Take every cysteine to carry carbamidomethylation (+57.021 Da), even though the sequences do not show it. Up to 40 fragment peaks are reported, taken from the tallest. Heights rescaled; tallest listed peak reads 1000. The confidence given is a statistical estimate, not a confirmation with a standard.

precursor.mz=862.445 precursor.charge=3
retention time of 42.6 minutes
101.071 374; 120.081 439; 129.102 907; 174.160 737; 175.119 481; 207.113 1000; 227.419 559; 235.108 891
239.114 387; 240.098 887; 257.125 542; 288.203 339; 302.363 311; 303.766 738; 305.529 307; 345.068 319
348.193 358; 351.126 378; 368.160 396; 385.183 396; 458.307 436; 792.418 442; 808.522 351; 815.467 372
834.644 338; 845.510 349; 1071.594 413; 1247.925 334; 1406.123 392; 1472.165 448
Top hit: SFLAAQQQQQQQQQQQQTGILR (confidence 0.90)
Calculated monoisotopic mass: 2584.3106 Da; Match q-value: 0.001; Protein: Neuroligin (Nlg2, Q6NR70); Location: 1199-1220; Taxon: Drosophila melanogaster; Observed mass: 2584.313 Da; Residues the ladder does not order: S1-F2, A4-Q9, Q16-T18, G19-I20
Assignments:
101.071 374 = imm Q; 120.081 439 = imm F; 129.102 907 = ?; 174.160 737 = ?; 175.119 481 = y(1); 207.113 1000 = a(2); 227.419 559 = ?; 235.108 891 = b(2)
239.114 387 = ?; 240.098 887 = ?; 257.125 542 = ?; 288.203 339 = y(2); 302.363 311 = ?; 303.766 738 = ?; 305.529 307 = ?; 345.068 319 = ?
348.193 358 = b(3); 351.126 378 = ?; 368.160 396 = ?; 385.183 396 = internal QQQ; 458.307 436 = y(4); 792.418 442 = y(13)++; 808.522 351 = ?; 815.467 372 = y(7)
834.644 338 = ?; 845.510 349 = ?; 1071.594 413 = y(9); 1247.925 334 = ?; 1406.123 392 = ?; 1472.165 448 = ?

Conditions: Origin (species): Drosophila melanogaster. The sample: extract: affinity pull-down. The digestion used trypsin. Fragmentation: HCD; instrument: Q Exactive.